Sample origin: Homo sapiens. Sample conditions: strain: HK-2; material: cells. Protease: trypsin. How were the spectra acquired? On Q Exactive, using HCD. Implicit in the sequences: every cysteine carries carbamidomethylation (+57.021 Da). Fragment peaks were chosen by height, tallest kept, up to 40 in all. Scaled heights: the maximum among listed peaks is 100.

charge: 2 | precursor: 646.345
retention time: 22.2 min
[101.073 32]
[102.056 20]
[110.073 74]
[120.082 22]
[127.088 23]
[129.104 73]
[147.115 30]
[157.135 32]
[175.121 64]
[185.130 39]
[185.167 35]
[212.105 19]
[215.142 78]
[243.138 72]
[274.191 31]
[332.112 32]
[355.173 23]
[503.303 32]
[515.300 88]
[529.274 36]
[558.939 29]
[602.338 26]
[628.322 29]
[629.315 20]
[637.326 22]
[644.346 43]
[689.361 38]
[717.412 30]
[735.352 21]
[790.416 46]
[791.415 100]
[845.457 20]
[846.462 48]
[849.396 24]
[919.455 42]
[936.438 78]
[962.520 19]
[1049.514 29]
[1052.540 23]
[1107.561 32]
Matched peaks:
ion	m/z
y1 +R	175.121
y5	515.300
y6 +E	644.346
y7 +F	791.415
y10 +STQ	1107.561
b2 +LA	185.130
a2	157.135
Q immonium	101.073
E immonium	102.056
F immonium	120.082
Proposed peptide: LASTQFEPTAAR
Conf.: 99%
Mods: none
Monoisotopic mass: 1290.6568 Da
Explained intensity: 30%
Bonds covered: 5 of 11
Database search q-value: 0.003
Neutral mass: 1290.675 Da
Specificity: one end was not made by the enzyme
Residues whose order the peaks leave open: L1-A2, S3-Q5, P8-A11